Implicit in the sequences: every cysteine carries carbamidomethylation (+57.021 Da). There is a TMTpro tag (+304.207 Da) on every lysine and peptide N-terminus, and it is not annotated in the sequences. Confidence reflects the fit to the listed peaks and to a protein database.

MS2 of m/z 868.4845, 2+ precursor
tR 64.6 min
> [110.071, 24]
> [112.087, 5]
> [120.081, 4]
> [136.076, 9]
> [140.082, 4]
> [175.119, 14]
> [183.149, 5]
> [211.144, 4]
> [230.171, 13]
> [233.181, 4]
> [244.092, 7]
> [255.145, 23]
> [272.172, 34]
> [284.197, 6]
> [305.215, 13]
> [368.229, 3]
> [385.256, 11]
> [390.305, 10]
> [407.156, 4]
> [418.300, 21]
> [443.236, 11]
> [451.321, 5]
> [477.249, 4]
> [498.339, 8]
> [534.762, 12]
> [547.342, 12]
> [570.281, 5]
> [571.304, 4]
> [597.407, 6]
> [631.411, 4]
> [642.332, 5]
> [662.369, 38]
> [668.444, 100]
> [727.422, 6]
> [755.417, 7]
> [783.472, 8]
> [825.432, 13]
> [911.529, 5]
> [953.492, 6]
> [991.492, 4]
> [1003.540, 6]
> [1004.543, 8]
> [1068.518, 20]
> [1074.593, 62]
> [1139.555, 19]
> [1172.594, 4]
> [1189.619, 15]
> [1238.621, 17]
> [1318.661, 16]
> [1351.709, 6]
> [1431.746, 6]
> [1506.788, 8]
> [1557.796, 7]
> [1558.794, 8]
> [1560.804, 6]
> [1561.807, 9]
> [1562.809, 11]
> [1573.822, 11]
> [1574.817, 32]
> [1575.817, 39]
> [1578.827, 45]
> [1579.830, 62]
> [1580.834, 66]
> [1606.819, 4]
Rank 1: LEDYQDAVIIPR
Est. probability: 99%
Mass error: +3.9 ppm; Cleavages seen: 11 of 11; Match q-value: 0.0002; Protein's organism: Homo sapiens
Assigned peaks:
175.119  y1
272.172  y2
385.256  y3
498.339  y4
597.407  y5
668.444  y6
783.472  y7
911.529  y8
1074.593  y9
1189.619  y10
1318.661  y11
418.300  b1
547.342  b2
662.369  b3
825.432  b4
953.492  b5
1068.518  b6
1139.555  b7
1238.621  b8
1351.709  b9
255.145  y2-17
368.229  y3-17
1172.594  y10-17
390.305  a1
183.149  internal IP-28
211.144  internal IP
244.092  internal QD
284.197  internal AVI
407.156  internal DYQ
112.087  imm R-17
136.076  imm Y
305.215  cleaved tag

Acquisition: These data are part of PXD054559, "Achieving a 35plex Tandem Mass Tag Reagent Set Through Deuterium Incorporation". The sample analysed here came from Homo sapiens. Conditions of this sample: material: cells. The protease here was trypsin. The peptide ions were fragmented by HCD.